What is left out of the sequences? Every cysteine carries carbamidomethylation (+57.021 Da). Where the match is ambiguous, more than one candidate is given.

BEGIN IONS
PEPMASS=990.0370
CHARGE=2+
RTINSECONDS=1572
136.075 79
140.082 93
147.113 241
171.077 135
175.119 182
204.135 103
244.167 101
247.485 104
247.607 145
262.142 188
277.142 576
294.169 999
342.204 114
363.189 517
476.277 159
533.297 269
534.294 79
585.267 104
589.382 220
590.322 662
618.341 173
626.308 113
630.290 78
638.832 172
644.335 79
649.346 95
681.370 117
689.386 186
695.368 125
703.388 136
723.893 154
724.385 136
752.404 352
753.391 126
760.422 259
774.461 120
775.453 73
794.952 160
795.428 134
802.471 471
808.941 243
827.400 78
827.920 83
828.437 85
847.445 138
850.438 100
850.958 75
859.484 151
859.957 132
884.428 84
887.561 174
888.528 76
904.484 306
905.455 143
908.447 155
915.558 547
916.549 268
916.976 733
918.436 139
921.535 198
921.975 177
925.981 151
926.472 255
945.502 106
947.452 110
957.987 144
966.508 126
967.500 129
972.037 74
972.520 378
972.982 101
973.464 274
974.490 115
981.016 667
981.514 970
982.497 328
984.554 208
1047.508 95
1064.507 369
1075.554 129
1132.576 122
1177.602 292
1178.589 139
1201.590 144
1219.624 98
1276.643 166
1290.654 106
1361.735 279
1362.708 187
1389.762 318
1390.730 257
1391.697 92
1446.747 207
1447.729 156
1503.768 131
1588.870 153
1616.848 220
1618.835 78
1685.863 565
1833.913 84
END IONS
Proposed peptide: HRPQVAIICGSGLGGLTDK
Match probability: 99%
Alternative assignments: none
Precursor error: +8.9 ppm | Share of listed intensity explained: 61% | Backbone bonds with an ion: 15 of 18 | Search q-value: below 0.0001 | Protein's organism: Homo sapiens | Order not fixed by the main ion series: H1-R2, P3-V5
Identified fragments:
| m/z | ion |
|---|---|
| 294.169 | b2 |
| 981.514 | p-NH3++ |
| 916.976 | b18++ |
| 981.016 | p-H2O++ |
| 590.322 | y6 |
| 277.142 | b2-NH3 |
| 1685.863 | y17 |
| 915.558 | b8 |
| 363.189 | y3 |
| 802.471 | b7 |
| 1064.507 | y11 |
| 752.404 | b15++ |
| 1389.762 | b13 |
| 904.484 | y10 |
| 1177.602 | y12 |
| 1361.735 | y14 |
| 533.297 | y5 |
| 760.422 | y8 |
| 808.941 | b16++ |
| 147.113 | y1 |
| 1616.848 | b16 |
| 1446.747 | b14 |
| 262.142 | y2 |
| 689.386 | b6 |
| 887.561 | a8 |
| 618.341 | b5 |
| 638.832 | b12++ |
| 1276.643 | b12 |
| 476.277 | y4 |
| 908.447 | b18-NH3++ |
| 723.893 | b14++ |
| 1588.870 | a16 |
| 847.445 | y9 |
| 703.388 | y7 |
| 1503.768 | b15 |
| 695.368 | b13++ |
| 681.370 | y14++ |
| 1290.654 | y13 |
| 1219.624 | b11 |
| 850.958 | b17-NH3++ |

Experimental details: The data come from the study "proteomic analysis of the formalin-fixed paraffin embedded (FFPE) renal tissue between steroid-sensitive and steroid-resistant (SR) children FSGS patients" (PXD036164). Sampled organism(s): Homo sapiens. Sample conditions: material: kidney biopsy, formalin-fixed paraffin-embedded; clinical group: focal segmental glomerulosclerosis (children). The digestion used trypsin. Acquired on Q Exactive HF with HCD.